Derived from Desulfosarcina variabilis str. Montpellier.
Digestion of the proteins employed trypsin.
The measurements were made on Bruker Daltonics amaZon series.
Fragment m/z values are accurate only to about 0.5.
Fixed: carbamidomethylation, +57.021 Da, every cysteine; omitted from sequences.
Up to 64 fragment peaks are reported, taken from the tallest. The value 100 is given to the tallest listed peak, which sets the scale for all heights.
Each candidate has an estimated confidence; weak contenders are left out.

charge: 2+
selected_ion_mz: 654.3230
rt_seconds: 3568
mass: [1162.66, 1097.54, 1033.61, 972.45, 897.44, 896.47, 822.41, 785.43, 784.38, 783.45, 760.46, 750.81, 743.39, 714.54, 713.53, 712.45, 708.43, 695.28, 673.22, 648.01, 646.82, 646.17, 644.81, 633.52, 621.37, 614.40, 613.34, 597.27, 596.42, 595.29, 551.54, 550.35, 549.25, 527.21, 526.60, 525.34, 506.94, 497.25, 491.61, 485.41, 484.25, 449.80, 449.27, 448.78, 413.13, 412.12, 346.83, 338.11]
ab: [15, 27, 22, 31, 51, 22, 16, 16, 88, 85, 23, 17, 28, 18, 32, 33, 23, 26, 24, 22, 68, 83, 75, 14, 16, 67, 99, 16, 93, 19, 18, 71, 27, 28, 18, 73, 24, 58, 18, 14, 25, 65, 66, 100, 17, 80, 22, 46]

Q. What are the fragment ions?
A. y4 484.25, y5 +E 613.34, y6 +V 712.45, y7 +A 783.45, y8 +I 896.47, y8++ 448.78, b4 412.12, b5 +I 525.34, b6 +A 596.42, b7 +V 695.28, y5-H2O 595.29, precursor-NH3++ 646.17, b4 isotope 413.13, b6 isotope 597.27

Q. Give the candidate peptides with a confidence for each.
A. [Gln->pyro-Glu]-QNADIAVEHAEK
Confidence in the match: 0.99

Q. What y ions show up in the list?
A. y4, y5, y6, y7 and y8.